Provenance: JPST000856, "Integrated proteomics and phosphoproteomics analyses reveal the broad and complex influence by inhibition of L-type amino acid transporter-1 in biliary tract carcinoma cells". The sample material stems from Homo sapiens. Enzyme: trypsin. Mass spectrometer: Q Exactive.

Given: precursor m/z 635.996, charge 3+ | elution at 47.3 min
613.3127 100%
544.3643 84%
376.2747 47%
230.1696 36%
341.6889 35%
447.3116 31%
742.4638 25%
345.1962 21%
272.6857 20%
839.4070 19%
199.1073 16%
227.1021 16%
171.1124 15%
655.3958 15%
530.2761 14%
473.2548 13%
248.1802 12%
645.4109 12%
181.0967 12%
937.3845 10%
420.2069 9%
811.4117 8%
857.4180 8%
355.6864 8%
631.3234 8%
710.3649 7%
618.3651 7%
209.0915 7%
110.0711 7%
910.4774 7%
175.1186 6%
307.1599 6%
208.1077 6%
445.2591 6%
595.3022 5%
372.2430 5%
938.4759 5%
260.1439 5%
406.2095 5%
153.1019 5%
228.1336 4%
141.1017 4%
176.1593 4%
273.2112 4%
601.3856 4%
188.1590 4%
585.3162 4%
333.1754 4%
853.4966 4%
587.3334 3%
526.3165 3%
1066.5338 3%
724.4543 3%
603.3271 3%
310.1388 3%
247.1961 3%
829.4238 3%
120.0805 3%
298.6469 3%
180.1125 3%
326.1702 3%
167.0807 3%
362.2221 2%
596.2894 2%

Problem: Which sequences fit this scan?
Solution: (tmt)-DQGT(ph)PEVQPTPAK(tmt)
Confidence in the match: 99%
Other candidates: none

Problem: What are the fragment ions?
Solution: 376.2747 y1; 447.3116 y2; 544.3643 y3; 272.6857 y3^2; 645.4109 y4; 742.4638 y5; 345.1962 b1; 473.2548 b2; 530.2761 b3; 937.3845 b6; 724.4543 y5-18; 853.4966 y6-17; 613.3127 b4-98; 710.3649 b5-98; 839.4070 b6-98; 938.4759 b7-98; 1066.5338 b8-98; 445.2591 a2; 171.1124 internal PT-28; 181.0967 internal PT-18; 199.1073 internal PT; 209.0915 internal PE-18; 227.1021 internal PE; 228.1336 internal VQ; 326.1702 internal PEV; 230.1696 intact tag

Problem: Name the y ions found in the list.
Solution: y1, y2, y3, y4 and y5.

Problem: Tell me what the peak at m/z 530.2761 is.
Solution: The peak at m/z 530.2761 is the ion b3, which here means the first 3 residues (DQG), charge 1+.

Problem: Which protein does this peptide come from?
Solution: ATP-dependent DNA helicase Q5 (RECQL5, O94762), residues 836 to 848.

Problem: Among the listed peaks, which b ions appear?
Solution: b1, b2, b3 and b6.